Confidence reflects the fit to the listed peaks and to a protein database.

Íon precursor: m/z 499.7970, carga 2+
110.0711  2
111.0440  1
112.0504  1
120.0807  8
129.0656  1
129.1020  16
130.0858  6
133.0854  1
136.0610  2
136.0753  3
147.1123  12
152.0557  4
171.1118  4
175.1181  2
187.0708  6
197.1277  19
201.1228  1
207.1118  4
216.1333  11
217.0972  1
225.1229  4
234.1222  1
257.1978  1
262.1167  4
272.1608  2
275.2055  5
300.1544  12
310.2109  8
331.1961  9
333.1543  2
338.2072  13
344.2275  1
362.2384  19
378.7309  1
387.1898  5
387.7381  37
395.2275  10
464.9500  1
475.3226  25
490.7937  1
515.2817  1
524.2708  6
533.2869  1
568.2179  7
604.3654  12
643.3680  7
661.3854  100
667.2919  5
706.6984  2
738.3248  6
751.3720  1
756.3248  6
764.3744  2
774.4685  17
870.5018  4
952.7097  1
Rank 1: [Gln->pyro-Glu]-QIIGEISKK
Conf.: 99%
Also possible: nothing close
Formula: C45H79N11O14 | Monoisotopic mass: 997.5808 Da | Precursor mass error: -1.3 ppm | Protein: Pre-mRNA-splicing factor ISY1 homolog (ISY1, Q9ULR0) | Protein's organism: Homo sapiens | Neutral mass: 997.579 Da | Order not fixed by the main ion series: Q1-I2
Explained peaks: 147.1123 y1 | 275.2055 y2 | 362.2384 y3 | 475.3226 y4 | 604.3654 y5 | 661.3854 y6 | 331.1961 y6++ | 774.4685 y7 | 387.7381 y7++ | 225.1229 b2 | 338.2072 b3 | 395.2275 b4 | 524.2708 b5 | 129.1020 y1-H2O | 130.0858 y1-NH3 | 257.1978 y2-H2O | 344.2275 y3-H2O | 378.7309 y7-H2O++ | 207.1118 b2-H2O | 197.1277 a2 | 310.2109 a3 | 490.7937 precursor-H2O++ | 171.1118 internal-IG | 187.0708 internal-GE | 201.1228 internal-IS | 216.1333 internal-SK | 300.1544 internal-IGE

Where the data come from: The analysed material came from Homo sapiens. The proteins had been digested by trypsin. Tandem mass spectra were obtained by HCD.